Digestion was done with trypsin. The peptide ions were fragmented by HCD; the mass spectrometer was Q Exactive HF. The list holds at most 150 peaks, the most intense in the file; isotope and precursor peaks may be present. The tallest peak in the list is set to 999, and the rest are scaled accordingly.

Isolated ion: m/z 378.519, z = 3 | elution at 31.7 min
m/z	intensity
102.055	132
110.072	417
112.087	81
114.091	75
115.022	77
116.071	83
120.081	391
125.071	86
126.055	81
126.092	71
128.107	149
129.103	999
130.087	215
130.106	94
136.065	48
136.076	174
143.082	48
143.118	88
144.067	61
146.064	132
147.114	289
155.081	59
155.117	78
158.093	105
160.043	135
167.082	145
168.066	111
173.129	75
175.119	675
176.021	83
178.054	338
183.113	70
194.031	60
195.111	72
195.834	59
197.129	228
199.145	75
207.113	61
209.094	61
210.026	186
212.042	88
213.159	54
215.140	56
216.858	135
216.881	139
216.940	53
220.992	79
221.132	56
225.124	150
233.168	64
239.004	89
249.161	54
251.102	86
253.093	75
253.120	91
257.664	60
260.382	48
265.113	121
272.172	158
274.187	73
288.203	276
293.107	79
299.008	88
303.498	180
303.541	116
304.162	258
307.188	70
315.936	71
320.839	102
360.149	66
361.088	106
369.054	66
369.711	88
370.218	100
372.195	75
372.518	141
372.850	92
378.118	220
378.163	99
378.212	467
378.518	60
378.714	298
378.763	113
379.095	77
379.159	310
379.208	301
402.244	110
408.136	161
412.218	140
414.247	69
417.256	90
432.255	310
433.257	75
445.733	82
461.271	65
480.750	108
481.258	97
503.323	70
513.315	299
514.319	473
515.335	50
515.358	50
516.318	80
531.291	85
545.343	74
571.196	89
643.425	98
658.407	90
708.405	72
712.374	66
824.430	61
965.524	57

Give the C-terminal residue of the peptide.
Arginine, i.e. R.

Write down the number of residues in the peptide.
Its length is 8 residues.

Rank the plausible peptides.
1. [Acetyl]-MHDYIKER 0.99

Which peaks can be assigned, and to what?
175.119  y1
110.072  imm(H)
432.255  y3
304.162  y2
136.076  imm(Y)
408.136  b3-H2O
372.518  precursor-H2O^3
412.218  y6^2
102.055  imm(E)
146.064  a1
480.750  y7^2
158.093  y1-NH3
372.850  precursor-H2O^3 M+1
571.196  b4-H2O
112.087  imm(R-NH3)
293.107  b2-H2O
433.257  y3 M+1
545.343  y4
708.405  y5
414.247  y3-H2O
378.518  precursor^3

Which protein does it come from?
Putative DeoR family transcriptional regulator (Stage III sporulation protein D) (DFP98_107167, A0A3D9KDS2, Cohnella phaseoli), residues 1 to 8; the same sequence is also encoded elsewhere (other genes: 1).

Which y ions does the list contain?
y1, y2, y3, y4, y5, y6 and y7.

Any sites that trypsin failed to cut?
1, C-terminal to K6.